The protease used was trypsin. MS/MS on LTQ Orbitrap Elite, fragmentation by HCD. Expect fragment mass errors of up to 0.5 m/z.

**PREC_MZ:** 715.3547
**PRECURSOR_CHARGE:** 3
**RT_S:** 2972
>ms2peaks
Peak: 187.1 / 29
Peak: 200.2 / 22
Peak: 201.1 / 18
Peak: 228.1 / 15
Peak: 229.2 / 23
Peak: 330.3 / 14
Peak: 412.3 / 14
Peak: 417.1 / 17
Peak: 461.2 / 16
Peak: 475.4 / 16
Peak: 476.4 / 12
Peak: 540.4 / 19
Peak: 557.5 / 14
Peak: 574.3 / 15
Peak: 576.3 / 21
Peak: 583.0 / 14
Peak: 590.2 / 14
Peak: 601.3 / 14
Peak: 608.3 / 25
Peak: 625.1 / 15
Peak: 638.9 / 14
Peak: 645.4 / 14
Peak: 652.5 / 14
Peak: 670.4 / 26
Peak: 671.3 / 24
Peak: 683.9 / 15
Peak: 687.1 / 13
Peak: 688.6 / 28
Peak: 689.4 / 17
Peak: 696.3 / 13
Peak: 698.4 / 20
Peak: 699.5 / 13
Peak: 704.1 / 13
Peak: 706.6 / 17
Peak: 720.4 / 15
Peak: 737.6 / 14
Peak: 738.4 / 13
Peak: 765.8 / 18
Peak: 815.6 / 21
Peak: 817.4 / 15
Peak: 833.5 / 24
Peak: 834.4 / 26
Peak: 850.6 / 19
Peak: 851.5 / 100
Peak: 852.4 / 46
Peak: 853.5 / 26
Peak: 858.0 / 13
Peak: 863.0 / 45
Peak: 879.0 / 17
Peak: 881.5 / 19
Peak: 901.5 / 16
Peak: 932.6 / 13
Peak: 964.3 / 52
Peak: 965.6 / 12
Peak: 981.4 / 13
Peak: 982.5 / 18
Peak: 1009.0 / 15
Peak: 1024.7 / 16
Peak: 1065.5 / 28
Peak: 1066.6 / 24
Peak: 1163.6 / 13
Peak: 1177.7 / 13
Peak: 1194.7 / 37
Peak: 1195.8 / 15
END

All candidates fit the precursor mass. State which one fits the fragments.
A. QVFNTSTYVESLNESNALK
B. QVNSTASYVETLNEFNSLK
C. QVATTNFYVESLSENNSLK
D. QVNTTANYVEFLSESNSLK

Final answer: B, QVNSTASYVETLNEFNSLK. Matched b and y ions: 4 for A, 13 for B, 6 for C and 7 for D.

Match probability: 99%
Annotated peaks:
851.5 → y7 or b8
964.3 → y8
1194.7 → y10
1065.5 → y9
688.6 → b7
670.4 → b7-H2O
834.4 → b8-NH3 or y7-NH3
608.3 → y5
1066.6 → y9 isotope
200.2 → a2
540.4 → b10++
461.2 → y4
1009.0 → y18++
1195.8 → y10 isotope
228.1 → b2
601.3 → b6
737.6 → y6
412.3 → b4-NH3
330.3 → y3-NH3